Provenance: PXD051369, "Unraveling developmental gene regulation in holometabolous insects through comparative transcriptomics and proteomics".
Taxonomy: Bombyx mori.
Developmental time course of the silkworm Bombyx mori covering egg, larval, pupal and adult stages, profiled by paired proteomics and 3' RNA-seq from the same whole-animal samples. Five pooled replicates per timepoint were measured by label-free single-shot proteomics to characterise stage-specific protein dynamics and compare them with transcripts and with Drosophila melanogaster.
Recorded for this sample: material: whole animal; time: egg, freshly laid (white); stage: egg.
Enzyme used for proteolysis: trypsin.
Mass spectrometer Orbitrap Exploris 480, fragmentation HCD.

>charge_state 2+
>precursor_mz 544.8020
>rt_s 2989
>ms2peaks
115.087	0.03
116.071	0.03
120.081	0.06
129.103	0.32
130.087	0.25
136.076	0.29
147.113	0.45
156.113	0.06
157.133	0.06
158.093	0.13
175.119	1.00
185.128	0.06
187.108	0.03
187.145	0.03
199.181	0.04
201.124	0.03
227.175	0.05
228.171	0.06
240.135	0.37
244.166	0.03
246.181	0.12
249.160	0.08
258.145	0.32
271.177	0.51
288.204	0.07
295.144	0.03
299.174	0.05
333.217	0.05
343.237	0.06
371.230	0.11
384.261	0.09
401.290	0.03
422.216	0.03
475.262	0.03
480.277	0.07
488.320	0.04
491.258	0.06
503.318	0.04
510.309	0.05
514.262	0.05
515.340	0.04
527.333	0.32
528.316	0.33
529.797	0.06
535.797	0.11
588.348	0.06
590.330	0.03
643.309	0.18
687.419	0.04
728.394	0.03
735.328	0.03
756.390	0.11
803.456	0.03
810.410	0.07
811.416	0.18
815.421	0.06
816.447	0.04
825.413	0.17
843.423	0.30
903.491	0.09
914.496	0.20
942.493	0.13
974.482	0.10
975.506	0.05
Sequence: (ac)-SRVEELSVK
Posterior probability: 0.70
Ion assignments: 147.11 [y1], 246.18 [y2], 333.22 [y3], 803.46 [y7], 480.28 [y8++], 514.26 [b4], 643.31 [b5], 756.39 [b6], 843.42 [b7], 422.22 [b7++], 942.49 [b8], 129.10 [y1-H2O], 130.09 [y1-NH3], 228.17 [y2-H2O], 825.41 [b7-H2O], 728.39 [a6], 914.50 [a8], 535.80 [precursor-H2O++]